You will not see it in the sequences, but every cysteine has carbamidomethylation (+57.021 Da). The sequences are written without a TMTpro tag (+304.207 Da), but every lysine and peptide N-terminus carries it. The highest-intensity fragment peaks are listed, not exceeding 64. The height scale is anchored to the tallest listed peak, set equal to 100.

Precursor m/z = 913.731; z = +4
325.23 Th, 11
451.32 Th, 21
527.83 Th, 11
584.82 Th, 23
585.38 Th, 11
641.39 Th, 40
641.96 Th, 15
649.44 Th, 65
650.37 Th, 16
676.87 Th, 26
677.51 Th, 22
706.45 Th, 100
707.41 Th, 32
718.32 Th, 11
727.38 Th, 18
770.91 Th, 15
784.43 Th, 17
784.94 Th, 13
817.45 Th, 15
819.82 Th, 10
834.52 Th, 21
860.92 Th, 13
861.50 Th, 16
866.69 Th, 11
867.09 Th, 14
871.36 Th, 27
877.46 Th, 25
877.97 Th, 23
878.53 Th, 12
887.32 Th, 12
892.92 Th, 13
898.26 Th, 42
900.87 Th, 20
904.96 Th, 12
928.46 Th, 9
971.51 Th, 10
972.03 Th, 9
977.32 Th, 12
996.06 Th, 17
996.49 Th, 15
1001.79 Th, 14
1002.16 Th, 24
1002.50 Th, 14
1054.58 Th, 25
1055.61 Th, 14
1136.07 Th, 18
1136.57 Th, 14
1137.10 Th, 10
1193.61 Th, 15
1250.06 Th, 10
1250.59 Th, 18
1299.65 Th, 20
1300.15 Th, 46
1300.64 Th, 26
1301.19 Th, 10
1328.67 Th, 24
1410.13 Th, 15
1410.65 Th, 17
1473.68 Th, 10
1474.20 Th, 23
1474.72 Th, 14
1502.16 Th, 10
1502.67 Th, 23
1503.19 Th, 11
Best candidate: HGIILNSEIATNGETSDTLNNVGYQGPTK
P(correct): 99%
Backbone bonds with an ion: 17 of 28
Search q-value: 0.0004
From protein: Leucine-rich repeat flightless-interacting protein 1 (LRRFIP1, Q32MZ4)
Position in protein: 251-279
Measured neutral mass: 3650.895 Da
Order not fixed by the main ion series: H1-E8, G13-E14, D17-L19, P27-T28
Assignments:
325.23 Th, 11 (y3^2+)
451.32 Th, 21 (y1)
527.83 Th, 11 (y7^2+)
584.82 Th, 23 (b8^2+)
585.38 Th, 11 (unknown)
641.39 Th, 40 (b9^2+)
641.96 Th, 15 (unknown)
649.44 Th, 65 (y3)
650.37 Th, 16 (y3 isotope)
676.87 Th, 26 (b10^2+)
677.51 Th, 22 (unknown)
706.45 Th, 100 (y4)
707.41 Th, 32 (y4 isotope)
718.32 Th, 11 (unknown)
727.38 Th, 18 (b11^2+)
770.91 Th, 15 (unknown)
784.43 Th, 17 (b12^2+)
784.94 Th, 13 (unknown)
817.45 Th, 15 (y5-NH3)
819.82 Th, 10 (unknown)
834.52 Th, 21 (y5)
860.92 Th, 13 (unknown)
861.50 Th, 16 (unknown)
866.69 Th, 11 (unknown)
867.09 Th, 14 (unknown)
871.36 Th, 27 (unknown)
877.46 Th, 25 (b14^2+)
877.97 Th, 23 (unknown)
878.53 Th, 12 (unknown)
887.32 Th, 12 (unknown)
892.92 Th, 13 (unknown)
898.26 Th, 42 (unknown)
900.87 Th, 20 (unknown)
904.96 Th, 12 (unknown)
928.46 Th, 9 (b15^2+)
971.51 Th, 10 (b16^2+)
972.03 Th, 9 (unknown)
977.32 Th, 12 (unknown)
996.06 Th, 17 (unknown)
996.49 Th, 15 (unknown)
1001.79 Th, 14 (unknown)
1002.16 Th, 24 (unknown)
1002.50 Th, 14 (unknown)
1054.58 Th, 25 (y7)
1055.61 Th, 14 (y7 isotope)
1136.07 Th, 18 (b19^2+)
1136.57 Th, 14 (unknown)
1137.10 Th, 10 (unknown)
1193.61 Th, 15 (b20^2+)
1250.06 Th, 10 (b21^2+)
1250.59 Th, 18 (unknown)
1299.65 Th, 20 (unknown)
1300.15 Th, 46 (b22^2+)
1300.64 Th, 26 (unknown)
1301.19 Th, 10 (unknown)
1328.67 Th, 24 (b23^2+)
1410.13 Th, 15 (unknown)
1410.65 Th, 17 (unknown)
1473.68 Th, 10 (b25^2+)
1474.20 Th, 23 (unknown)
1474.72 Th, 14 (unknown)
1502.16 Th, 10 (b26^2+)
1502.67 Th, 23 (unknown)
1503.19 Th, 11 (unknown)

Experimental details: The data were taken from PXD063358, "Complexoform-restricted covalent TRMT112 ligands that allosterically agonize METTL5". The sample is from Homo sapiens. Ramos cells treated with competitors (50 µM, 3 h) then alkyne probes (10 µM, 1 h); lysate click-conjugated to biotin-azide, streptavidin-enriched, on-bead trypsin digest, TMT labelled, fractionated; C18 nanoLC, Orbitrap MS3-based TMT quantification. Protein cleavage by trypsin. Fragmentation technique: CID. Low-resolution MS/MS; allow 0.5 m/z on fragment masses.